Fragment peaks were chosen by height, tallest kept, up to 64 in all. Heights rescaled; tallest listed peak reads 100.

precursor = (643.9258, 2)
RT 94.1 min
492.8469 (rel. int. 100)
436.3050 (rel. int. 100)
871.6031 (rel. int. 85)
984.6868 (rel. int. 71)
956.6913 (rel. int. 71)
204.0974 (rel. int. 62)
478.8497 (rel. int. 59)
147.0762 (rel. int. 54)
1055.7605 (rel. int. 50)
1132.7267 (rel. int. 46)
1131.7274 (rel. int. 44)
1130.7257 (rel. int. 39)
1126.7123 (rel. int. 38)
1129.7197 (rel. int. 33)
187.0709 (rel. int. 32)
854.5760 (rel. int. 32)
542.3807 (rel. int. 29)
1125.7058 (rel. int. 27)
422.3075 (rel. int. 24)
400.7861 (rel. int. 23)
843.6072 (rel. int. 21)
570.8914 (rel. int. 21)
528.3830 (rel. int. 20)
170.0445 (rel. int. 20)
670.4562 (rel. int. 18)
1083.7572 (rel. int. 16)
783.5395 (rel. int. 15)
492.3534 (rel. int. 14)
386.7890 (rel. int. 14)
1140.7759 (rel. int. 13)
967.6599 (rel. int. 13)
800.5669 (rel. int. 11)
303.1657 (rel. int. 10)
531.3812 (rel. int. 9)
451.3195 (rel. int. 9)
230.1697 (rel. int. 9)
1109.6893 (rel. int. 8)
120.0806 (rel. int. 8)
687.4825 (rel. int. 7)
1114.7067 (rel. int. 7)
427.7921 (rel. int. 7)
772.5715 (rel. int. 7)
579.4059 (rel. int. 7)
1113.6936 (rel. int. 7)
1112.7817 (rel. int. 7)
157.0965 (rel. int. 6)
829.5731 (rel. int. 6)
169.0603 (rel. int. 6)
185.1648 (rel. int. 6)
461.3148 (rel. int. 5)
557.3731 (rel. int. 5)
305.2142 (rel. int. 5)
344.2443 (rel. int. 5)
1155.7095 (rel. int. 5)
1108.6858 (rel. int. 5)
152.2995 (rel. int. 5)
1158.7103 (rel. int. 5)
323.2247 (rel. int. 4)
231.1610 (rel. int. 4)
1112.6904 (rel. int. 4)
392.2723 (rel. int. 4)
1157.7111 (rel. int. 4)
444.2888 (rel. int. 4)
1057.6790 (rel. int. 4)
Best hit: [TMTpro]-RLLLAIVGQ
Confidence: 0.99
Not ruled out: -
PTMs: a TMTpro tag on the N-terminus
Elemental formula: C53[13C]7H108N14[15N]2O14
Calculated mass: 1285.8406 Da
Mass error: -2.8 ppm
Protein: Annexin A7 (ANXA7, P20073)
Position in protein: 480-488
Organism: Homo sapiens
Measured neutral mass: 1285.837 Da
Ion assignments: b6^2 = 492.85, b5^2 = 436.31, b5 = 871.60, b6 = 984.69, a6 = 956.69, y2 = 204.10, y1 = 147.08, a7 = 1055.76, y2-NH3 = 187.07, b5-NH3 = 854.58, b7^2 = 542.38, b4^2 = 400.79, a5 = 843.61, b8^2 = 570.89, b3-NH3 = 670.46, b7 = 1083.76, b4-NH3 = 783.54, b8 = 1140.78, b6-NH3 = 967.66, b4 = 800.57, y3 = 303.17, b3 = 687.48, b5-NH3^2 = 427.79, a4 = 772.57, a8 = 1112.78, internal VG = 157.10, b1 = 461.31, b2-NH3 = 557.37, tag ion = 305.21, b4-NH3^2 = 392.27

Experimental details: organism=Homo sapiens. For digestion, trypsin was used. Peptides were fragmented with HCD and the spectra were recorded on Orbitrap Exploris 480.